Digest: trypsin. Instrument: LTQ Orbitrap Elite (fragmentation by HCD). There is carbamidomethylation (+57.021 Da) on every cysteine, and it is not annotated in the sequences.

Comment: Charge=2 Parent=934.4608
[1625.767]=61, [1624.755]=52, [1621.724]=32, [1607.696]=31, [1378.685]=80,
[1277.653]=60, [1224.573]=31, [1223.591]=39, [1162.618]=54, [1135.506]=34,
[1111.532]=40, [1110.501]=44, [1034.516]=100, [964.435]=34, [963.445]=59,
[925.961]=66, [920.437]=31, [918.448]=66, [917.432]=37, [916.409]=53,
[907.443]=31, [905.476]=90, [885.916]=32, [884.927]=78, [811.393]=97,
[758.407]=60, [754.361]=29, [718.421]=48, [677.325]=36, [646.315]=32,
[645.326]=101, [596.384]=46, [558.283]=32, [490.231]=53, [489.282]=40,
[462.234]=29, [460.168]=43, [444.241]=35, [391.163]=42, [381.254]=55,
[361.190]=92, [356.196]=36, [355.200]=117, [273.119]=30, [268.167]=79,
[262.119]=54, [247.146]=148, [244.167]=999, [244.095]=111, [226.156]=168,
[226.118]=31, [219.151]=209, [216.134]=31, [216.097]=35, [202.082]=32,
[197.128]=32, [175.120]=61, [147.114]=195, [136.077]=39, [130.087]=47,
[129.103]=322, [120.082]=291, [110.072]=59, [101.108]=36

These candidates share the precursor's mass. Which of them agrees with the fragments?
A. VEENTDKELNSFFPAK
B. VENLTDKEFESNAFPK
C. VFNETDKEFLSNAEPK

Answer: C, VFNETDKEFLSNAEPK. b and y ions matched to peaks: 2 for A, 4 for B and 21 for C.

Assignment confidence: 99%
Fragment ions: 101.108 = immonium K; 120.082 = immonium F; 129.103 = y1-H2O; 130.087 = y1-NH3; 147.114 = y1; 202.082 = int(SN); 216.097 = int(NE-CO); 219.151 = a2; 226.156 = y2-H2O; 244.095 = int(NE); 244.167 = y2; 247.146 = b2; 262.119 = int(FN); 273.119 = int(SNA); 355.200 = y3-H2O; 361.190 = b3; 391.163 = int(FNE); 444.241 = y4; 460.168 = int(NETD); 462.234 = a4; 490.231 = b4; 558.283 = y5; 645.326 = y6; 754.361 = y13++; 758.407 = y7; 811.393 = y14++; 884.927 = y15++; 905.476 = y8; 925.961 = p-NH3++; 963.445 = b8; 1034.516 = y9; 1110.501 = b9; 1162.618 = y10; 1223.591 = b10; 1277.653 = y11; 1378.685 = y12; 1624.755 = b14; 1625.767 = b14 isotope